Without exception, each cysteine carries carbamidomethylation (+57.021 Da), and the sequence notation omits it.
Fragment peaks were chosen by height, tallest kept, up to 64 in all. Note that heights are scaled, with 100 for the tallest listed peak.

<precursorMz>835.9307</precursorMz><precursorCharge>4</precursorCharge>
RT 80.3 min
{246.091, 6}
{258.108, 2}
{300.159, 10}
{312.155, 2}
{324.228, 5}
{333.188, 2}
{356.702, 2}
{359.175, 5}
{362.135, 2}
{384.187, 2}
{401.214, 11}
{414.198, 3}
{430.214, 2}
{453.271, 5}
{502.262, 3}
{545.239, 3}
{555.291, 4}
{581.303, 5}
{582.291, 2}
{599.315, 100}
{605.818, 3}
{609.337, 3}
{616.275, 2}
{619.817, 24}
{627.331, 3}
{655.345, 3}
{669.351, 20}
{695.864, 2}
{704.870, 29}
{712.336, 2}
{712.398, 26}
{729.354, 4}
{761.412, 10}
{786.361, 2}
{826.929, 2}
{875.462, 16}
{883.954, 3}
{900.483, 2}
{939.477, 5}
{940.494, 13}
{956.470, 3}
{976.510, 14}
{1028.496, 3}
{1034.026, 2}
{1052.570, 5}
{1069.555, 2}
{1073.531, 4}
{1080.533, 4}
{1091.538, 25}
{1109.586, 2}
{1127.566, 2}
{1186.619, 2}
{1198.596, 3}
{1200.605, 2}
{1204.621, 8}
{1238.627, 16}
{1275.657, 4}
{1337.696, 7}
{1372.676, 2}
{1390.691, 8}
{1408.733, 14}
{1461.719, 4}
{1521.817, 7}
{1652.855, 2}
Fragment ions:
599.32 y5
704.87 b14 2+
712.40 y6
1091.54 y9
619.82 b12 2+
669.35 b13 2+
1238.63 b12
875.46 y7
976.51 y8
1408.73 b14
940.49 b18 2+
401.21 y3
300.16 y5 2+
761.41 b15 2+
1204.62 y10
1390.69 y12
1521.82 b15
1337.70 b13
246.09 int. MN
1052.57 b10
581.30 y5-H2O
939.48 b9
359.18 int. IMN
453.27 b4
324.23 b3
1073.53 y9-H2O
1461.72 y13
555.29 b11 2+
1275.66 y11
502.26 y4
883.95 b17 2+
414.20 int. NLAD
1652.86 b16
430.21 int. AIMN
384.19 y3-NH3
826.93 b16 2+
356.70 y6 2+
1109.59 b11
258.11 int. ADA
582.29 y5-NH3
1186.62 y10-H2O
695.86 b14-H2O 2+
1372.68 y12-H2O
Leading candidate: (+26.02)-LALEGDKGELGEVAIMNLADALDTYIPTPER (confidence 0.45); or other (confidence 0.55)
Observed mass: 3339.694 Da

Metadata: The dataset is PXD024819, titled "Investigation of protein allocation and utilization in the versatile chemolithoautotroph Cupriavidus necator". organism=Cupriavidus necator H16. The sample: strain: H16 (DSM 428); genome: GCA_000009285.2; material: whole cells; setting: chemostat steady state; medium: minimal medium, ammonium limitation (fructose carbon source); dilution rate: 0.25 per hour. The enzyme used for digestion was trypsin. The measurements used Q Exactive HF as the mass spectrometer and HCD for fragmentation.